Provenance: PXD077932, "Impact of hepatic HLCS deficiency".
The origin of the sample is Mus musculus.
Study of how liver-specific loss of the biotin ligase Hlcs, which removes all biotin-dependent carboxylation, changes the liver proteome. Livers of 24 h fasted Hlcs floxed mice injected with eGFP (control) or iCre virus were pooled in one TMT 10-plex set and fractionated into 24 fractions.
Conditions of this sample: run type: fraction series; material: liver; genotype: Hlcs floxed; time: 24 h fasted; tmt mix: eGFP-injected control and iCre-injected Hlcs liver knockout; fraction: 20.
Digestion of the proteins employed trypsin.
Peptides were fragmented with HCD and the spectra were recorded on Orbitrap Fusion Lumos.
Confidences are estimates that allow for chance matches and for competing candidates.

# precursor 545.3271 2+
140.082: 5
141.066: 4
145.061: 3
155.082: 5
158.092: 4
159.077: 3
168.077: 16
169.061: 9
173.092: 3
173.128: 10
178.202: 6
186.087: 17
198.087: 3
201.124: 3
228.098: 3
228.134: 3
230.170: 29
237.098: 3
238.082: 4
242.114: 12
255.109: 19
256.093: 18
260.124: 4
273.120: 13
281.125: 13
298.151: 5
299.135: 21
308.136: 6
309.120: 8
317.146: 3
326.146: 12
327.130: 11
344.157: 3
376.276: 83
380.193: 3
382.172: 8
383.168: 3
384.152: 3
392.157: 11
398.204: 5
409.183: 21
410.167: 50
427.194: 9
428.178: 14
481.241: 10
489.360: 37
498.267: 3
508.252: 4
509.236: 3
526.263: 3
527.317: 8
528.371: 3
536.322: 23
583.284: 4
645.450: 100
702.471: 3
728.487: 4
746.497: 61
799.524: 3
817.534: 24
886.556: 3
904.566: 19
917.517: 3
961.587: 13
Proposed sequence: QGSATVGLK(tmt)
Posterior probability: 99%
Modifications: a TMT 6/10/11-plex tag on K9
Elemental formula: C44[13C]4H85N12[15N]O15
Calculated mass: 1088.6393 Da
Mass error: +0.4 ppm
Matched intensity: 73%
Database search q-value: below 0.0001
Species: Mus musculus
Precursor neutral mass: 1088.640 Da
Annotation: 141.07: int SA-H2O, 145.06: int GS, 155.08: int AT-H2O, 158.09: a2, 159.08: int SA, 168.08: b2-H2O, 169.06: b2-NH3, 173.09: int AT, 173.13: int TV-CO, 186.09: b2, 201.12: int TV, 230.17: whole tag, 242.11: int SAT-H2O, 255.11: b3-H2O, 256.09: b3-NH3, 260.12: int SAT, 273.12: b3, 317.15: int GSAT, 326.15: b4-H2O, 327.13: b4-NH3, 344.16: b4, 376.28: y1, 427.19: b5-H2O, 428.18: b5-NH3, 489.36: y2, 526.26: b6-H2O, 528.37: y3-H2O, 536.32: p-H2O²⁺, 583.28: b7-H2O, 645.45: y4, 728.49: y5-H2O, 746.50: y5, 799.52: y6-H2O, 817.53: y6, 886.56: y7-H2O, 904.57: y7, 961.59: y8